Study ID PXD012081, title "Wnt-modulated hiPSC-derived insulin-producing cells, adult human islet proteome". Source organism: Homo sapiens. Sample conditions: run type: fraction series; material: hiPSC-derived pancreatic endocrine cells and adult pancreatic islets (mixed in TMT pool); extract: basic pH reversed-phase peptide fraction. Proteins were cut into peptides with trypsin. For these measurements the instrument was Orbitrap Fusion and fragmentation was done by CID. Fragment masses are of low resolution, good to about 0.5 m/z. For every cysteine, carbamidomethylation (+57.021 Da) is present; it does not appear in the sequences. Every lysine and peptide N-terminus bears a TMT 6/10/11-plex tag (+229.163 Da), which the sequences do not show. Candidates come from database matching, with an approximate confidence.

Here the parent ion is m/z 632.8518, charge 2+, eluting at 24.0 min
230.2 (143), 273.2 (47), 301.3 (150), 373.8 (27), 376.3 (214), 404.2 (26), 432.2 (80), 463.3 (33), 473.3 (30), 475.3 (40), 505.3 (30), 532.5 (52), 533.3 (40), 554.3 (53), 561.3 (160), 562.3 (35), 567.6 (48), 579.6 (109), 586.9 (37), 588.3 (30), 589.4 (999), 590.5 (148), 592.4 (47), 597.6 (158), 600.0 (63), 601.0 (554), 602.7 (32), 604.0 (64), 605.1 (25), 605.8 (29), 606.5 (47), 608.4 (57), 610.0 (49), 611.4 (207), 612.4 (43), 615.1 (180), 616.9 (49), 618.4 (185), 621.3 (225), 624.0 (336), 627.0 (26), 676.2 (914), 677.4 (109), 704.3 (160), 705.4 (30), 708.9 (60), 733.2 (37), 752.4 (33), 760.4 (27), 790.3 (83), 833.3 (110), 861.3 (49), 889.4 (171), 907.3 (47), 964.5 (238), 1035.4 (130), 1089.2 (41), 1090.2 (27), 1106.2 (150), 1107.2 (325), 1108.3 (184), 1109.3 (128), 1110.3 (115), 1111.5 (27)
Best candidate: AMEDGGVK
Match probability: 0.99
Modified residues: only the fixed ones | Molecular formula: C48[13C]8H95N11[15N]2O17S | Calculated monoisotopic mass: 1263.6899 Da | Backbone bonds with an ion: 7 of 7 | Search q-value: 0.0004 | Observed mass: 1263.689 Da | Stretches of unproven order: none
Peaks accounted for: [(273.2, "a1"), (301.3, "b1"), (376.3, "y1"), (404.2, "a2"), (432.2, "b2"), (475.3, "y2"), (532.5, "y3"), (561.3, "b3"), (562.3, "b3 13C"), (589.4, "y4"), (590.5, "y4 13C"), (624.0, "parent-H2O 2+"), (676.2, "b4"), (677.4, "b4 13C"), (704.3, "y5"), (733.2, "b5"), (790.3, "b6"), (889.4, "b7"), (964.5, "y7")]